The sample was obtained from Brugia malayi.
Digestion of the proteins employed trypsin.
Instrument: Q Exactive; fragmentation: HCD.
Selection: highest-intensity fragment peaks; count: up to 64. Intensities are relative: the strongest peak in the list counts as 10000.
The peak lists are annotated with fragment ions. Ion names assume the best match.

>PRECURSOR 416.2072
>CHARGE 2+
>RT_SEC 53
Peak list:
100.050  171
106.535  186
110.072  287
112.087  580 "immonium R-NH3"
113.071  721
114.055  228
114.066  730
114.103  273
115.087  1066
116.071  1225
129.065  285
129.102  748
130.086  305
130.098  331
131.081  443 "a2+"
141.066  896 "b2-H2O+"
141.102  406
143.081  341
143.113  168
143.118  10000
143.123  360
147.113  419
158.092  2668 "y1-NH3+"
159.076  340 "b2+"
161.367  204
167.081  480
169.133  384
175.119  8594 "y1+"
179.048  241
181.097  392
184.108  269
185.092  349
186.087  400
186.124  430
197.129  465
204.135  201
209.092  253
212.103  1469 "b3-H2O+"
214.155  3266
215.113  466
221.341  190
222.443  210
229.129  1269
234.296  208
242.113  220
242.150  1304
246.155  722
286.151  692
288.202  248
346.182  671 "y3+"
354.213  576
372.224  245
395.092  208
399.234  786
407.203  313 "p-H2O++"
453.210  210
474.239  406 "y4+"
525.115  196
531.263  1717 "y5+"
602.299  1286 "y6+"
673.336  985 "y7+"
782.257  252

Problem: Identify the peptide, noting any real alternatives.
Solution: GTAAGQGNR
Conf.: almost certain

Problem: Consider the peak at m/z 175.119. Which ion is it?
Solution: m/z 175.119 is due to y1+, that is, the last residue (R), charge 1+.

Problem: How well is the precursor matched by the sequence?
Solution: Computed m/z 416.2070, giving +0.4 ppm error.